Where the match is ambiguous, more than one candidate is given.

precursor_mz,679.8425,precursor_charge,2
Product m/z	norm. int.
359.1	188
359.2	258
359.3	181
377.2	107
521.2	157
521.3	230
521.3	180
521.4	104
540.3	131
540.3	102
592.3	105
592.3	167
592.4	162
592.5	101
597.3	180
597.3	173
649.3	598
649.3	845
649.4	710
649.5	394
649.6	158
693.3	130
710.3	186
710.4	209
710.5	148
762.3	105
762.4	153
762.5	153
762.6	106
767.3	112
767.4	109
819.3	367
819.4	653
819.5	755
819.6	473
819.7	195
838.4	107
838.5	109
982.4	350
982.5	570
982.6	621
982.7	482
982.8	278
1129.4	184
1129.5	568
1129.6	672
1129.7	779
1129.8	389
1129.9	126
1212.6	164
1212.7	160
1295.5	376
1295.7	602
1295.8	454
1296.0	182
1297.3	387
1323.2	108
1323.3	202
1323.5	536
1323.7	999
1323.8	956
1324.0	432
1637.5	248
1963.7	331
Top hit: (cam)-ATFYGIGAC(cam)LTK, 0.60
Ions assigned:
b3-H2O+	359.2
b3+	377.2
y4+	521.3
b4+	540.3
y5+	592.3
b5+	597.3
y6+	649.3
b6+	710.4
y7+	762.4
b7+	767.3
y8+	819.5
b8+	838.5
y9+	982.6
y10+	1129.7
b11+	1212.6

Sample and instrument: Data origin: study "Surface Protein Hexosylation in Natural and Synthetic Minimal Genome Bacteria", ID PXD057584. Species in the dataset: Mycoplasmoides genitalium G37 and Mycoplasma mycoides subsp. capri str. GM12. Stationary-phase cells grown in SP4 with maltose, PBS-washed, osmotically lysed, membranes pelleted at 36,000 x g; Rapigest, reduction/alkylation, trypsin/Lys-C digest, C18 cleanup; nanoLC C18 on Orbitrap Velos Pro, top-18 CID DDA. The sample: strain: JCVI-Syn3A; material: membrane-enriched cell fraction; genotype: synthetic minimal genome; medium: SP4 medium with 3 mg/mL maltose; time: stationary phase; extract: trypsin/Lys-C digest, C18 cleanup. The protein sample was treated with trypsin for digestion. MS/MS acquired on LTQ Orbitrap Velos Pro. Fragment tolerance: 0.5 m/z.